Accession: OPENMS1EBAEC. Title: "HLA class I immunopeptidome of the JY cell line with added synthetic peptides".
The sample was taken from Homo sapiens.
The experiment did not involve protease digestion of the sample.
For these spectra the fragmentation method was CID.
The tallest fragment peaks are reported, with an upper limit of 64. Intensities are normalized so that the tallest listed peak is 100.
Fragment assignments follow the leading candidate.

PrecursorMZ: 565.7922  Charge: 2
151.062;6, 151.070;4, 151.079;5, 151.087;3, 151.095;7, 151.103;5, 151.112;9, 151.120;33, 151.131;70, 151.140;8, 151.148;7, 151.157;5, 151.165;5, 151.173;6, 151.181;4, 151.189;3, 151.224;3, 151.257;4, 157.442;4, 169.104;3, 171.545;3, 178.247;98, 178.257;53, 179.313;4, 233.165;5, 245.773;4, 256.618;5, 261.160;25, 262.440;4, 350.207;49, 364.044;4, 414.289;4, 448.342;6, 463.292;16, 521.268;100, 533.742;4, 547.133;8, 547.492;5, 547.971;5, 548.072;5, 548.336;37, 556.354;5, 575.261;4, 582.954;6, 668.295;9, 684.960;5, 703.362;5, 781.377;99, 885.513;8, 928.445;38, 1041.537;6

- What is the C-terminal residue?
  Alanine, i.e. A.

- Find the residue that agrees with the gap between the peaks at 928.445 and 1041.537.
  Gap 113.092: leucine or isoleucine (L/I), residue mass 113.084.

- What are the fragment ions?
  233.165 [a2], 261.160 [b2], 350.207 [y3], 463.292 [y4], 668.295 [b5], 781.377 [b6], 928.445 [b7], 1041.537 [b8]

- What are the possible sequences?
  FLDEYIFLA [99%]

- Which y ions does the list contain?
  y3 and y4.

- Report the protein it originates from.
  ATP-dependent RNA helicase DDX3X (DDX3X, O00571), residues 396 to 404; the same sequence is also encoded elsewhere (other genes: 1).

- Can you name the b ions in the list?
  b2, b5, b6, b7 and b8.